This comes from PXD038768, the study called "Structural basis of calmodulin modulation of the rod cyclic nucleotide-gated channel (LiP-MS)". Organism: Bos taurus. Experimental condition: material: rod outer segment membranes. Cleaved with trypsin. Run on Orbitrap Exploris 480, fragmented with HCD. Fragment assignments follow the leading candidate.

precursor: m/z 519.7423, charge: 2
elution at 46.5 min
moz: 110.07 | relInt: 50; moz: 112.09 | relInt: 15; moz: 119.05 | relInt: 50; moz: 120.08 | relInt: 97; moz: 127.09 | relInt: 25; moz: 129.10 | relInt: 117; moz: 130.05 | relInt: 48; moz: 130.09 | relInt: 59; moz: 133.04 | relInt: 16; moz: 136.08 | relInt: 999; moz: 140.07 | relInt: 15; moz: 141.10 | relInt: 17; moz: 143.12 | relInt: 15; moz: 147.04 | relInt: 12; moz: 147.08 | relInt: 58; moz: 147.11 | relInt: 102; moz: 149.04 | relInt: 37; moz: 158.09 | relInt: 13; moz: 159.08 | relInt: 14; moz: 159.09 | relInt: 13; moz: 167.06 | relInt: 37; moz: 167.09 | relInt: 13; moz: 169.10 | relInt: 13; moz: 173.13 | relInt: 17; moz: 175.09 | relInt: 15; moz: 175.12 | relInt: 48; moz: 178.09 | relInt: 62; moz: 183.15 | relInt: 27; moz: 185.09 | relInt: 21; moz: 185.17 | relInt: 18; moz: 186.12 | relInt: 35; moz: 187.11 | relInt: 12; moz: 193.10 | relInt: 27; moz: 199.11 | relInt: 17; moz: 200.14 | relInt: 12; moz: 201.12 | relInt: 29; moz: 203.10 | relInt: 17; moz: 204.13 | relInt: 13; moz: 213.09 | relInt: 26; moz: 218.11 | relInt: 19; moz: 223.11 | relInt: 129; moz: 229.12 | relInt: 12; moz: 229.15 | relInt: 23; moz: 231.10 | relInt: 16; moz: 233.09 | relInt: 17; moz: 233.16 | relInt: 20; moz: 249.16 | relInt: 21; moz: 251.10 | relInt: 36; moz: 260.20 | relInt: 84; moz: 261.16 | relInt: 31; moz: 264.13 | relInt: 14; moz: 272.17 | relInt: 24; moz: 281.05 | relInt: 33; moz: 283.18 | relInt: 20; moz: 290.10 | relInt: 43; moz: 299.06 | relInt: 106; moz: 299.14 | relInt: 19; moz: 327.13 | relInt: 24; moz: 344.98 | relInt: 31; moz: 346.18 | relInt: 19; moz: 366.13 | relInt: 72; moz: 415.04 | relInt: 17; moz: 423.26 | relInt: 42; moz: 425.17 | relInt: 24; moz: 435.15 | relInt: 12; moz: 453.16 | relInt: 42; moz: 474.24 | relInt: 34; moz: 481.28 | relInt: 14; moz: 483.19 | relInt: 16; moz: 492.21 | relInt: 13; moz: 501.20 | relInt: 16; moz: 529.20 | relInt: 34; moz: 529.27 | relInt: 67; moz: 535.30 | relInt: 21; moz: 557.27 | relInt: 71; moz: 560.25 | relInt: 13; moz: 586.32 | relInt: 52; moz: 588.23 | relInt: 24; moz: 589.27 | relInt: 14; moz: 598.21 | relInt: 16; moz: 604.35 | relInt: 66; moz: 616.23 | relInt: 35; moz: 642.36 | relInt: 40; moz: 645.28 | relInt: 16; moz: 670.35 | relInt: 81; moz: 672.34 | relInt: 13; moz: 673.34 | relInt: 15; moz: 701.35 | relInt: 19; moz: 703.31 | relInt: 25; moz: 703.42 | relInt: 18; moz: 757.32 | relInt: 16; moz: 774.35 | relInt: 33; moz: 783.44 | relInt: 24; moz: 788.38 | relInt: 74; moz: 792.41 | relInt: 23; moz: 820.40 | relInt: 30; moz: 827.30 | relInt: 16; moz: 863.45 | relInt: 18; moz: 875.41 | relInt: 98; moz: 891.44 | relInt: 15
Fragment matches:
136.08  Y immonium
223.11  a2
129.10  y1-H2O
147.11  y1
875.41  y7
260.20  y2
788.38  y6
366.13  internal SDY
130.09  y1-NH3
586.32  y4
290.10  internal SSD
453.16  b4
423.26  y3
251.10  b2
616.23  b5
529.20  internal SDYY
327.13  internal YY
425.17  a4
588.23  a5
701.35  y5
299.14  internal YY-CO
233.09  b2-H2O
598.21  b5-H2O
435.15  b4-H2O
Rank 1: YSSDYYIK, 0.99
Mods: none | Elemental formula: C49H67N9O16 | Mass error: -0.5 ppm | Backbone bonds with an ion: 7 of 7 | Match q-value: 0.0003 | Species: Bos taurus | Measured neutral mass: 1037.470 Da